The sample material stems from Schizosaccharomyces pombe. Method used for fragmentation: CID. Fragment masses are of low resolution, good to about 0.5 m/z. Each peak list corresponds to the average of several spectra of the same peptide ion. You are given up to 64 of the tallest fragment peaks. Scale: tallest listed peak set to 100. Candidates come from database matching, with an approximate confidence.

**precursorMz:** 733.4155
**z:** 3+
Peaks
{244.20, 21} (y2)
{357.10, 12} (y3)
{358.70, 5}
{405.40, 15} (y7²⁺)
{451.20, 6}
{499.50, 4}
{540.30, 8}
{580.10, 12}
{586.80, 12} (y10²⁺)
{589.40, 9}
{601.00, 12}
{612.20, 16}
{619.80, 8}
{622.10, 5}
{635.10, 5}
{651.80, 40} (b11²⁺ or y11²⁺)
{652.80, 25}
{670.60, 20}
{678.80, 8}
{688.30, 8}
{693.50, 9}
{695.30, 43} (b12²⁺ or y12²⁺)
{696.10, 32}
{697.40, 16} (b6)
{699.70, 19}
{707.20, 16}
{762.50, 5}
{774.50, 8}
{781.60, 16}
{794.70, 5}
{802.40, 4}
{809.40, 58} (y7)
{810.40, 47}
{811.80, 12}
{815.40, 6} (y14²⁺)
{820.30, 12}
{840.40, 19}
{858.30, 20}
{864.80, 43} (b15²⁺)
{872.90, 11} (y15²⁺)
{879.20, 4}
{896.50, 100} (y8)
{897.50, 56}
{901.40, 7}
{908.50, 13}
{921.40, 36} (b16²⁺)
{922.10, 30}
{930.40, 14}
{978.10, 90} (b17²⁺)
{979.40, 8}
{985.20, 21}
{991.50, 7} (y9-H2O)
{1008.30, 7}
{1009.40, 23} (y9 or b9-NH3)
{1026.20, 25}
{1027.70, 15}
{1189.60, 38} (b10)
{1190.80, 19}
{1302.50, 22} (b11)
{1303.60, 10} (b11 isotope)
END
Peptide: LDLLNQLSEYISPEILLPK, 0.99
Molecular formula: C102H168N22O31
Calculated mass: 2197.2246 Da
Bond coverage: 10 of 18
From protein: GID complex subunit 7 (gid7, Q9UT85)
Taxon: Schizosaccharomyces pombe